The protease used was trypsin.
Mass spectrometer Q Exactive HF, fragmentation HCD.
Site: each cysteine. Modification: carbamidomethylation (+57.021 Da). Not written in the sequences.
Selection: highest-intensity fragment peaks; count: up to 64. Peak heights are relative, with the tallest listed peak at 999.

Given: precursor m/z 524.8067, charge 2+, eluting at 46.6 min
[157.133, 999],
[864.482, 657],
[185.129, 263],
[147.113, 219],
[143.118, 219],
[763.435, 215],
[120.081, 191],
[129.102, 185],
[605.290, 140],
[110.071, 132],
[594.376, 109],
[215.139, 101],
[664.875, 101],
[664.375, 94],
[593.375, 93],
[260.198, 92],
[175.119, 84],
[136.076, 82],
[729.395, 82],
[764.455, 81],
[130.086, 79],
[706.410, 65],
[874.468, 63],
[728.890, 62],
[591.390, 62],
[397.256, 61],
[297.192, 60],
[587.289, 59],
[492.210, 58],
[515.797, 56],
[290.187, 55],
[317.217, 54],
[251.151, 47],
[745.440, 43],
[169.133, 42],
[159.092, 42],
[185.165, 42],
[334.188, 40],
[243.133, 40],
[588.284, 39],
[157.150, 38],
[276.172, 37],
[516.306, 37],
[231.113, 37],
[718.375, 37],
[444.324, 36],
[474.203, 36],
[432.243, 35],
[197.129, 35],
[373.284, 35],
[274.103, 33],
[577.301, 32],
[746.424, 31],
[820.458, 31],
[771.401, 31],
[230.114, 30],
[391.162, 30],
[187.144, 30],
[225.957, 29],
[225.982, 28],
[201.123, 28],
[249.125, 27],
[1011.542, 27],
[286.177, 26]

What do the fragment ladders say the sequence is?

The precursor is at m/z 524.8067, its charge is 2+, and its neutral mass is 1047.599 Da.

y ladder, starting at 19.018 for water plus a proton, read from the C-terminus:
y1 147.113: +128.095 = K
y2 260.198: +113.085 = L/I
y3 373.284: +113.086 = L/I
y4 444.324: +71.040 = A
y5 591.390: +147.066 = F
y6 706.410: +115.020 = D
y7 763.435: +57.025 = G
y8 864.482: +101.047 = T
Spacing between the final y ion and MH+: 184.12 = a gap that may be A + L/I (this step gives no order)

Series: b; read from: N-terminus; start: a proton (1.007):
b2 185.129: +184.122 = a gap that may be A + L/I (this step gives no order)
b3 286.177: +101.048 = T
b(n) 605.290: +319.113 = a stretch that the mass alone does not identify

The steps fix <gap 184.122>TGDFALLK, where a mass stands for residues that they leave open. L = Leu or Ile.

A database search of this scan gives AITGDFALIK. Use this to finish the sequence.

AI accounts for the 184.122 gap (calc. 184.121).
The whole peptide comes to 1047.596 Da, against 1047.599 measured.

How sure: firm
Explained peaks:
- a2, 157.133
- y8, 864.482
- b2, 185.129
- y1, 147.113
- y7, 763.435
- immonium F, 120.081
- y1-18, 129.102
- b6, 605.290
- int. IT, 215.139
- y2, 260.198
- y1-17, 130.086
- y6, 706.410
- y5, 591.390
- b6-18, 587.289
- prec-18(2+), 515.797
- y4, 444.324
- int. IT-18, 197.129
- y3, 373.284
- int. TGD, 274.103
- a6, 577.301
- b8-18, 771.401
- int. GDFA, 391.162
- int. IT-28, 187.144
- b3, 286.177